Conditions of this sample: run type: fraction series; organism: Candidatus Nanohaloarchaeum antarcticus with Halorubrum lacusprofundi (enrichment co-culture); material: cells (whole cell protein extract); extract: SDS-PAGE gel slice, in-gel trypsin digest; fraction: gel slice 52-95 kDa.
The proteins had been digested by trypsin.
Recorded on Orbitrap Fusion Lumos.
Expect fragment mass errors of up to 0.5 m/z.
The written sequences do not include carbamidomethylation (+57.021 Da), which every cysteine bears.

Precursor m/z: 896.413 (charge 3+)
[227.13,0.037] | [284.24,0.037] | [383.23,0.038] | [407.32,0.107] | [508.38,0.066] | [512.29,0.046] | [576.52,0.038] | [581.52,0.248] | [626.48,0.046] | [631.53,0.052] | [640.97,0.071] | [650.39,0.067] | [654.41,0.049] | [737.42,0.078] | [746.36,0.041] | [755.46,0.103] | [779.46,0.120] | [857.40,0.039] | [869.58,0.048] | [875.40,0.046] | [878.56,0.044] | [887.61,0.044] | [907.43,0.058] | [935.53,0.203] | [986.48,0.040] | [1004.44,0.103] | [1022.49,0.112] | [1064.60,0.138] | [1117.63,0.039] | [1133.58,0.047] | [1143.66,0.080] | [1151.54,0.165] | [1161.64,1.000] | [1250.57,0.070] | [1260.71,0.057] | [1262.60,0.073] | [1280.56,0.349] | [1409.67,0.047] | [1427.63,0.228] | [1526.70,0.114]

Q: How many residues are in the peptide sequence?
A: It has 23 residues.

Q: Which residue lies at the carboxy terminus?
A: Lysine (K)

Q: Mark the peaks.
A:
y(11)+: 1161.64
b(10)+: 1280.56
y(11)++: 581.52
b(11)+: 1427.63
y(9)+: 935.53
b(9)+: 1151.54
y(10)+: 1064.60
y(7)+: 779.46
b(12)+: 1526.70
b(8)+: 1022.49
y(3)+: 407.32
b(8)-H2O+: 1004.44
y(11)-H2O+: 1143.66
b(10)++: 640.97
y(6)+: 650.39
y(4)+: 508.38
b(7)+: 907.43
y(12)+: 1260.71
b(11)-H2O+: 1409.67
y(8)+: 878.56
b(9)++: 576.52

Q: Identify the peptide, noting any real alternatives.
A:
#1 YLKEEDEDEEFVPEGVEAATPYK	very strong, 99%

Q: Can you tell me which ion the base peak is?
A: The ion y(11)+ gives the peak at m/z 1161.64; it corresponds to the last 11 residues (PEGVEAATPYK), charge 1+.

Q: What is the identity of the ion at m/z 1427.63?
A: The m/z 1427.63 peak is b(11)+, meaning the first 11 residues (YLKEEDEDEEF), charge 1+.

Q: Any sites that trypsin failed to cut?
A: 1, located after K3.